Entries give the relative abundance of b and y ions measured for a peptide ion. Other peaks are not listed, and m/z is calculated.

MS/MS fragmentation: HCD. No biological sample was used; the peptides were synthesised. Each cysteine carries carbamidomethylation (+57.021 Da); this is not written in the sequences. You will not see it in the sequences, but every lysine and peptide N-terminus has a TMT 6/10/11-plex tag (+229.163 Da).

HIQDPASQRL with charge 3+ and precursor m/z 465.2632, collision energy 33
132.102;2 <y1>
184.118;5 <b1 2+>
240.660;4 <b2 2+>
288.203;2 <y2>
304.690;21 <b3 2+>
336.195;29 <y6 2+>
362.203;54 <b4 2+>
367.229;86 <b1>
410.729;4 <b5 2+>
416.262;4 <y3>
446.248;4 <b6 2+>
480.313;47 <b2>
503.294;34 <y4>
574.331;30 <y5>
608.372;8 <b3>
671.383;100 <y6>
723.399;31 <b4>
786.410;14 <y7>
914.469;2 <y8>

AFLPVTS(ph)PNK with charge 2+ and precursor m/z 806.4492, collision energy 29
301.207;23 <b1>
376.276;19 <y1>
448.276;56 <b2>
490.319;3 <y2>
526.273;3 <y7 2+>
561.360;100 <b3>
582.815;1 <y8 2+>
587.371;81 <y3>
658.413;4 <b4>
754.370;1 <y4>
855.417;3 <y5>
858.529;5 <b6>
1051.539;13 <y7>
1164.623;2 <y8>
1311.691;1 <y9>

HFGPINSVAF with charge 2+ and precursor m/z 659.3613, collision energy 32
166.086;18 <y1>
237.123;11 <y2>
367.229;14 <b1>
391.232;32 <b5 2+>
448.253;75 <b6 2+>
491.769;100 <b7 2+>
514.298;14 <b2>
541.303;5 <b8 2+>
571.319;42 <b3>
576.822;9 <b9 2+>
781.456;35 <b5>
895.499;14 <b6>
982.531;14 <b7>
1081.599;14 <b8>

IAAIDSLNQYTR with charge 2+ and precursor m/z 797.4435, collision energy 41
175.119;52 <y1>
276.167;9 <y2>
343.254;76 <b1>
414.291;62 <b2>
439.230;10 <y3>
485.328;60 <b3>
567.289;10 <y4>
598.413;24 <b4>
681.331;7 <y5>
713.440;60 <b5>
794.416;7 <y6>
800.472;42 <b6>
881.448;100 <y7>
913.556;9 <b7>
996.474;15 <y8>
1027.599;11 <b8>
1109.559;9 <y9>
1155.657;2 <b9>
1180.596;15 <y10>
1251.633;33 <y11>

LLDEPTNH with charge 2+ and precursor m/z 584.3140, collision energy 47
156.077;79 <y1>
270.120;10 <y2>
343.254;50 <b1>
371.167;2 <y3>
456.338;20 <b2>
468.220;3 <y4>
571.365;100 <b3>
700.408;36 <b4>
797.461;3 <b5>

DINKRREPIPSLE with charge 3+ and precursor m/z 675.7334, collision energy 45
148.060;58 <y1>
261.145;56 <y2>
345.197;100 <b1>
348.177;11 <y3>
445.229;61 <y4>
458.281;20 <b2>
465.295;20 <b4 2+>
543.345;17 <b5 2+>
572.324;15 <b3>
621.396;11 <b6 2+>
685.917;10 <b7 2+>
734.443;7 <b8 2+>
839.512;12 <b10 2+>
841.002;17 <y12 2+>
940.510;6 <y8>

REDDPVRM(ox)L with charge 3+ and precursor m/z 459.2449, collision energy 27
315.674;23 <b3 2+>
373.188;100 <b4 2+>
373.697;61 <y6 2+>
471.248;1 <b6 2+>
631.360;12 <y5>
746.387;1 <y6>

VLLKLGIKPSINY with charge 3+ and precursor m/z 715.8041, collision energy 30
182.081;8 <y1>
296.124;22 <y2>
329.239;86 <b1>
409.208;5 <y3>
442.323;38 <b2>
456.836;100 <b4 2+>
513.378;95 <b5 2+>
541.889;73 <b6 2+>
555.407;24 <b3>
593.293;92 <y5>
598.431;76 <b7 2+>
777.060;95 <b8 2+>
796.003;19 <y10 2+>
852.545;16 <y11 2+>
869.102;5 <b10 2+>
909.087;38 <y12 2+>
925.644;8 <b11 2+>
950.551;16 <y6>
1063.635;3 <y7>
1120.656;8 <y8>

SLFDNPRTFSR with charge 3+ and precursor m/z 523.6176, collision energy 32
175.119;18 <y1>
317.202;3 <b1>
382.214;7 <y6 2+>
409.219;6 <y3>
430.286;11 <b2>
439.236;100 <y7 2+>
510.267;11 <y4>
530.293;2 <b7 2+>
570.283;2 <y9 2+>
577.355;6 <b3>
626.825;3 <y10 2+>
654.351;6 <b9 2+>
692.382;66 <b4>
697.867;16 <b10 2+>
806.425;13 <b5>

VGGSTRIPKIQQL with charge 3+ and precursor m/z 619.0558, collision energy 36
329.239;67 <b1>
394.235;100 <b6 2+>
530.314;33 <b4>
763.964;67 <y12 2+>
955.614;67 <y6>

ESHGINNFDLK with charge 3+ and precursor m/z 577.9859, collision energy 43
292.156;100 <b3 2+>
320.666;94 <b4 2+>
359.213;19 <b1>
376.276;46 <y1>
377.208;8 <b5 2+>
434.230;16 <b6 2+>
446.245;33 <b2>
489.360;43 <y2>
491.251;4 <b7 2+>
583.304;15 <b3>
604.387;21 <y3>
640.325;27 <b4>
751.455;6 <y4>
753.409;3 <b5>
865.498;2 <y5>
867.452;2 <b6>
979.541;2 <y6>

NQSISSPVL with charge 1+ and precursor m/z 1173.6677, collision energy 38
344.213;30 <b1>
472.272;36 <b2>
559.304;100 <b3>
672.388;37 <b4>
759.420;31 <b5>
846.452;16 <b6>